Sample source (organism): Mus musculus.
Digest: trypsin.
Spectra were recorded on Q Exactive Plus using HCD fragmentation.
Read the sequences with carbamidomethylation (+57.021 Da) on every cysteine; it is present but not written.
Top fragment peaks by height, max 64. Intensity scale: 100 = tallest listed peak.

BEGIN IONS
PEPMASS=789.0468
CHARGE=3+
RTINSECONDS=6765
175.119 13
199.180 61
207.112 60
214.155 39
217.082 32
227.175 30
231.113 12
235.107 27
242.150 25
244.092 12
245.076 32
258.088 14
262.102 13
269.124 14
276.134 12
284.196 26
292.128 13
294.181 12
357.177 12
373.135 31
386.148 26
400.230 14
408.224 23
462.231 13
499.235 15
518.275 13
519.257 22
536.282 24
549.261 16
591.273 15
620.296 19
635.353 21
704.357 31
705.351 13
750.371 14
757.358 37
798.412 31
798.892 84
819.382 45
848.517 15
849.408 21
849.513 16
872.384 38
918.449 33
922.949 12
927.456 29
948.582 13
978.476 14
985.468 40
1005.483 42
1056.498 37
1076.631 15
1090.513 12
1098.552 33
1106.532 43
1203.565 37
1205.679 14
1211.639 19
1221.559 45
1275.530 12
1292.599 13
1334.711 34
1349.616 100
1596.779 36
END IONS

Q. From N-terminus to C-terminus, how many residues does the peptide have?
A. Length: 21 residues.

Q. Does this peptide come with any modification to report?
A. Negative.

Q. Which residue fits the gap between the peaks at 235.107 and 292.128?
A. They sit 57.021 apart, and that matches glycine (G) (residue mass 57.021).

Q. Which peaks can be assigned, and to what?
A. {"549.261": "y5", "620.296": "y6", "757.358": "y7", "872.384": "y8", "985.468": "y9", "1098.552": "y10", "1211.639": "y11", "750.371": "y13^2+", "1596.779": "y14", "798.892": "y14^2+", "849.408": "y15^2+", "922.949": "y16^2+", "235.107": "b2", "292.128": "b3", "207.112": "a2", "386.148": "internal PCQ", "499.235": "internal PCQL"}

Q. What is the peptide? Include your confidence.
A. AYGTQFTPCQLLLDHANNSSK, very high

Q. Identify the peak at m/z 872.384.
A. m/z 872.384 is due to y8, that is, the last 8 residues (DHANNSSK), charge 1+.